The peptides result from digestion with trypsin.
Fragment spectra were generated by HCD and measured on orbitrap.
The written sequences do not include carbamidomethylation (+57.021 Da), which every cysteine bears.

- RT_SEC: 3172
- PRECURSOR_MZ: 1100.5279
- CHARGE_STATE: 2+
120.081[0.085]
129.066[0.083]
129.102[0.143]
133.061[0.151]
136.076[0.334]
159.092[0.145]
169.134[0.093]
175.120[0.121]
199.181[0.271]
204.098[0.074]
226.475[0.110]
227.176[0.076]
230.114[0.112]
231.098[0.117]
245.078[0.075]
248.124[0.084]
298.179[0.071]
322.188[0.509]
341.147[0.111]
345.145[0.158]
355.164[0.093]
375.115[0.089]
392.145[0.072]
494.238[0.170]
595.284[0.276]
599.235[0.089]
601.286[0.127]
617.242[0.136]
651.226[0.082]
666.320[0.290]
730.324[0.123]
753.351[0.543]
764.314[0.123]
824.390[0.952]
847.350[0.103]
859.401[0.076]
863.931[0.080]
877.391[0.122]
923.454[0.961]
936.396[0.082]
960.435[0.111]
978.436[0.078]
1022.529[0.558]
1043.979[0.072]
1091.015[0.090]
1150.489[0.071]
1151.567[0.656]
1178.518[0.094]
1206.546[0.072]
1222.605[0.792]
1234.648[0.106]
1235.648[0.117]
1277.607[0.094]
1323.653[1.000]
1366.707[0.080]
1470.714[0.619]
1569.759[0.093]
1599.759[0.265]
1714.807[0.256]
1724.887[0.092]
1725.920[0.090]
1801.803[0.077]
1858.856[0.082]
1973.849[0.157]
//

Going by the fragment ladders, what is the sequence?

The precursor ion (m/z 1100.5279, charge 2+) has a neutral mass of 2199.041 Da.

Stepping through the y ions from the C-terminus, beginning from water plus a proton (19.018):
y1 175.120: +156.102 = R
y2 322.188: +147.068 = F
y4 494.238: +172.050 = a gap (could be D + G, in either order)
y5 595.284: +101.046 = T
y6 666.320: +71.036 = A
y7 753.351: +87.031 = S
y8 824.390: +71.039 = A
y9 923.454: +99.064 = V
y10 1022.529: +99.075 = V
y11 1151.567: +129.038 = E
y12 1222.605: +71.038 = A
y13 1323.653: +101.048 = T
y14 1470.714: +147.061 = F
y15 1599.759: +129.045 = E
y17 1801.803: +202.044 = a gap (could be D + S, in either order)
y19 1973.849: +172.046 = a gap (could be D + G, in either order)
From the end of the y ladder to the whole peptide (MH+): 226.20 = a stretch that the mass alone does not identify

Start at 1.007 (a proton) and follow the b series from the N-terminus:
b2 227.176: +226.169 = maybe L/I + L/I
b(n) 601.286: +374.110 = a stretch that the mass alone does not identify
b(n) 730.324: +129.038 = E
b(n) 877.391: +147.067 = F
b(n) 978.436: +101.045 = T
b(n) 1178.518: +200.082 = a gap (could be A + E, in either order)

Combined: <gap 226.169><gap 172.046><gap 202.044>EFTAEVVASAT<gap 172.050>FR. These steps give only the mass of each gap.

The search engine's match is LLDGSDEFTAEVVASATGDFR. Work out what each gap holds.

- LL: calculated 226.168, observed 226.169
- DG: calculated 172.048, observed 172.046
- SD: calculated 202.059, observed 202.044
- GD: calculated 172.048, observed 172.050
The peptide's calculated mass is 2199.033 Da.

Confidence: high
What each peak is: 175.120 = y1 +R | 322.188 = y2 +F | 494.238 = y4 +GD | 595.284 = y5 +T | 666.320 = y6 +A | 753.351 = y7 +S | 824.390 = y8 +A | 923.454 = y9 +V | 1022.529 = y10 +V | 1151.567 = y11 +E | 1222.605 = y12 +A | 1323.653 = y13 +T | 1470.714 = y14 +F | 1599.759 = y15 +E | 1714.807 = y16 +D | 1801.803 = y17 +S | 1858.856 = y18 +G | 1973.849 = y19 +D | 1043.979 = y20++ +L | 227.176 = b2 +LL | 601.286 = b6 | 730.324 = b7 +E | 877.391 = b8 +F | 978.436 = b9 +T | 1178.518 = b11 +AE | 1277.607 = b12 +V | 960.435 = b9-H2O | 199.181 = a2 | 230.114 = int. ASA | 245.078 = int. DE | 375.115 = int. DGSD | 392.145 = int. DEF | 120.081 = immonium F